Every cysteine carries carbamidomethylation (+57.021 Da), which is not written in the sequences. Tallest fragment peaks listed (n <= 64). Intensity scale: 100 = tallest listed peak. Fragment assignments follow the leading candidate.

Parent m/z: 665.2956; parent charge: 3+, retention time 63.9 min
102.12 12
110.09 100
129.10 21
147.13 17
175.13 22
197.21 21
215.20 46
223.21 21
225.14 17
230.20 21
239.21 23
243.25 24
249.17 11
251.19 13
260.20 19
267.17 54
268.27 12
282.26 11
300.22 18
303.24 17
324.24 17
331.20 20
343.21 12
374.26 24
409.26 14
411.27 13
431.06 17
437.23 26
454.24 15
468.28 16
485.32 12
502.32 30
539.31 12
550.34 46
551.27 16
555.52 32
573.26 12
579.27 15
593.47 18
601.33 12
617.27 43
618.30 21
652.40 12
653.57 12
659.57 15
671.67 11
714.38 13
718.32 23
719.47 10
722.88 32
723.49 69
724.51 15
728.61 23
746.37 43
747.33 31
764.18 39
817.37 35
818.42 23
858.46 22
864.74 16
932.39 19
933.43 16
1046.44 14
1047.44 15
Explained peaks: y1 175.13, y2 303.24, y3 374.26, y4 502.32, y5 617.27, y6 746.37, y7 817.37, y8 932.39, y9 1046.44, b2 243.25, b3 300.22, b2-18 225.14, b5-18 454.24, b6-18 601.33, a1 102.12, a2 215.20, parent-18(3+) 659.57, y5 iso1 618.30, y7 iso1 818.42
Potential peptides:
  EIGN(deam)GFSELNDAEDQAQR, 35%

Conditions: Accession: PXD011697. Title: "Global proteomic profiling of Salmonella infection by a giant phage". The sample originates from Salmonella phage SPN3US. The sample: material: cells; medium: M9CA medium with glucose. Proteins were proteolysed with trypsin. MS used: Orbitrap Fusion Lumos. Fragment masses are of low resolution, good to about 0.5 m/z.